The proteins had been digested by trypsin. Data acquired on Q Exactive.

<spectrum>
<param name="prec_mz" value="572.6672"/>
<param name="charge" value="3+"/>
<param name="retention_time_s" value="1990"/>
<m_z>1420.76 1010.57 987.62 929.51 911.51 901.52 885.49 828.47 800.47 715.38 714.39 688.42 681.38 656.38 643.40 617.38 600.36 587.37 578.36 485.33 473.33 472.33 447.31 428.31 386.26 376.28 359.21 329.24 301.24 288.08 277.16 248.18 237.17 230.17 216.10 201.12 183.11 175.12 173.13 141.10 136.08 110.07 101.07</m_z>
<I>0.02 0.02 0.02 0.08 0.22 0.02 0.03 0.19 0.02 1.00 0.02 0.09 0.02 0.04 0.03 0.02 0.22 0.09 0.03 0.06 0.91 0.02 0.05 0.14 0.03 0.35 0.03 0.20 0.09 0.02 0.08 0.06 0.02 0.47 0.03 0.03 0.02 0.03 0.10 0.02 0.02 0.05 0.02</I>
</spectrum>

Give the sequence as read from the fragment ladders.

Precursor at m/z 572.6672 and 3+, hence neutral mass 1714.980 Da.

Stepping through the y ions from the C-terminus, beginning from water plus a proton (19.018):
y1 376.28: +357.26 = K(+229.16)
y2 473.33: +97.05 = P
y3 587.37: +114.04 = N
y4 688.42: +101.05 = T
End of the y ladder to MH+: 1027.57 = an unread stretch

From a start of one proton (1.007), the b ions read from the N-terminal end:
b1 329.24: +328.23 = V with the terminal +229.16
b2 428.31: +99.07 = V
b3 485.33: +57.02 = G
b4 600.36: +115.03 = D
b5 715.38: +115.02 = D
b6 828.47: +113.09 = L/I
b7 929.51: +101.04 = T

Between the cleavages of b 929.51 and y 688.42, by the precursor mass: 99.06 = V

Sequence matched: (+229.16)-VVGDDLTVTNPK(+229.16) (theoretical mass 1714.987 Da). The ladders do not distinguish L from I.

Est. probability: 0.99
Explained peaks: TV-CO internal (173.13) | TV-H2O internal (183.11) | TV internal (201.12) | TN internal (216.10) | cleaved tag (230.17) | y2^2 (237.17) | GDD internal (288.08) | a1 (301.24) | b1 (329.24) | y1 (376.28) | b2 (428.31) | y2 (473.33) | b3 (485.33) | y3 (587.37) | b4 (600.36) | y4 (688.42) | b5 (715.38) | a6 (800.47) | b6 (828.47) | a7 (901.52) | b7-H2O (911.51) | b7 (929.51) | b8-H2O (1010.57)